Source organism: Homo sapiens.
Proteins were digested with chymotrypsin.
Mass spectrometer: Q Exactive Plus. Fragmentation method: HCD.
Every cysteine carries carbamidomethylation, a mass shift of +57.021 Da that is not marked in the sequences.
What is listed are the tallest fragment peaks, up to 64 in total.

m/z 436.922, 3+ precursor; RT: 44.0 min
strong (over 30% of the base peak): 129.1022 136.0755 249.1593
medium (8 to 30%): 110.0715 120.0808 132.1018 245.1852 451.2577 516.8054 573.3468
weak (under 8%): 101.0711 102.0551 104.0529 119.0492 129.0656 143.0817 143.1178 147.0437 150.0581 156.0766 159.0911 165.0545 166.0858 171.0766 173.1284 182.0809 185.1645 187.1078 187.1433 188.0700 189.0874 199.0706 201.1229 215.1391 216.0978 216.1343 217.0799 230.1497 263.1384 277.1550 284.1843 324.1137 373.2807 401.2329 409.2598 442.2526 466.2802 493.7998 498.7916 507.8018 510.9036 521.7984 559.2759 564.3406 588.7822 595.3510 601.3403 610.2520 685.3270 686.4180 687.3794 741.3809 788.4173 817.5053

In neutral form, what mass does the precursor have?
The neutral mass is 1307.744 Da, from (m/z − 1.00728) × 3.

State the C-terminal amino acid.
L/I (leucine or isoleucine).

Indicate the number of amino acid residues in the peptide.
It has 11 residues.

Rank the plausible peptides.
{"YLTNSKQTKLL": "99%"}

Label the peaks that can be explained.
132.1018 -> y1+ +L, 245.1852 -> y2+ +L, 373.2807 -> y3+ +K, 187.1433 -> y3++, 817.5053 -> y7+, 409.2598 -> y7++, 466.2802 -> y8++ +N, 516.8054 -> y9++ +T, 573.3468 -> y10++ +L, 277.1550 -> b2+ +YL, 507.8018 -> y9-H2O++, 564.3406 -> y10-H2O++, 249.1593 -> a2+, 215.1391 -> int LT, 216.0978 -> int TN, 216.1343 -> int SK, 230.1497 -> int TK, 101.0711 -> imm(Q), 136.0755 -> imm(Y)